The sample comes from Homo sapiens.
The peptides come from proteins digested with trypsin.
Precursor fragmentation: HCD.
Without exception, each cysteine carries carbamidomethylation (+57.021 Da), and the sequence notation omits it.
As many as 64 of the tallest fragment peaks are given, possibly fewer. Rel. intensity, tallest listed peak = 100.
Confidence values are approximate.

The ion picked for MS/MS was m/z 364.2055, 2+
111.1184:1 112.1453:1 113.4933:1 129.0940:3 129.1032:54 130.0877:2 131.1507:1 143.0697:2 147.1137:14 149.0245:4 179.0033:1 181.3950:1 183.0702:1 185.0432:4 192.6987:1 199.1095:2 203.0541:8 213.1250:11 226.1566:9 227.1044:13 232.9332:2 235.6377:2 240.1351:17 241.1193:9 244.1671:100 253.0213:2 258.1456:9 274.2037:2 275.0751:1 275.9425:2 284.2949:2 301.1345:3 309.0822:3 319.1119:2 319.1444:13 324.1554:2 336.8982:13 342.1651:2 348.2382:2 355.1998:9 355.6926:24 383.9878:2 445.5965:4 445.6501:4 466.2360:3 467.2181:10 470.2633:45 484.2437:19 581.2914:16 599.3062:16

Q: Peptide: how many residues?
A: Length: 6 residues.

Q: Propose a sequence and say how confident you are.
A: KEPEPK - 0.95

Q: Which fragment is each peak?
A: 147.1137 = y1 | 244.1671 = y2 | 470.2633 = y4 | 235.6377 = y4++ | 599.3062 = y5 | 258.1456 = b2 | 355.1998 = b3 | 484.2437 = b4 | 581.2914 = b5 | 129.1032 = y1-H2O | 130.0877 = y1-NH3 | 226.1566 = y2-H2O | 240.1351 = b2-H2O | 241.1193 = b2-NH3 | 466.2360 = b4-H2O | 467.2181 = b4-NH3 | 355.6926 = precursor-NH3++ | 199.1095 = int(EP-CO) | 227.1044 = int(EP) | 324.1554 = int(PEP)